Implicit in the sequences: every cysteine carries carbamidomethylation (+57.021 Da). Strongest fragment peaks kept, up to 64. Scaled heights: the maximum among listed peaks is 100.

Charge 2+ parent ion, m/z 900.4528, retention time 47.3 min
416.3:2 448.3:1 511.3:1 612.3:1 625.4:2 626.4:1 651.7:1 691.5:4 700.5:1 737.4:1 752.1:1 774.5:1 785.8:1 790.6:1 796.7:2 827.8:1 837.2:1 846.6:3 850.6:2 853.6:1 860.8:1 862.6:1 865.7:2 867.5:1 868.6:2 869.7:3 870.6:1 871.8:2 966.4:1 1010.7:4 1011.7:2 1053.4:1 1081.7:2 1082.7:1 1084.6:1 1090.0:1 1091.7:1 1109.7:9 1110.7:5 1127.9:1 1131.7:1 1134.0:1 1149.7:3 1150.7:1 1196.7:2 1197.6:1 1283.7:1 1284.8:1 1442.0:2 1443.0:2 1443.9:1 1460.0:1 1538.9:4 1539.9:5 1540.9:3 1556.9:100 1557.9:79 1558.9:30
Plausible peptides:
#1 RFSFSGNTLVSSSADPK: secure
Modified residues: none; Error: +3.4 ppm; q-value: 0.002; Observed mass: 1798.891 Da
Ions assigned: 691.5 [y_7], 869.7 [a_8], 1010.7 [b_9], 1011.7 [b_9 iso1], 1081.7 [a_10], 1109.7 [b_10], 1110.7 [b_10 iso1], 1196.7 [b_11], 1197.6 [b_11 iso1], 1538.9 [b_15-H2O], 1539.9 [b_15-NH3], 1540.9 [b_15-NH3 iso1], 1556.9 [b_15], 1557.9 [b_15 iso1]

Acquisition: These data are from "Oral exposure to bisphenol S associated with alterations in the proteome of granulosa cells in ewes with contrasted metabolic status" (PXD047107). Sample species: Ovis aries. Recorded for this sample: strain: Ile-de-France; material: granulosa cells from preovulatory follicles; fraction: gel band 1. enzyme=trypsin. The data come from LTQ Orbitrap Velos. Fragment m/z values are accurate only to about 0.5.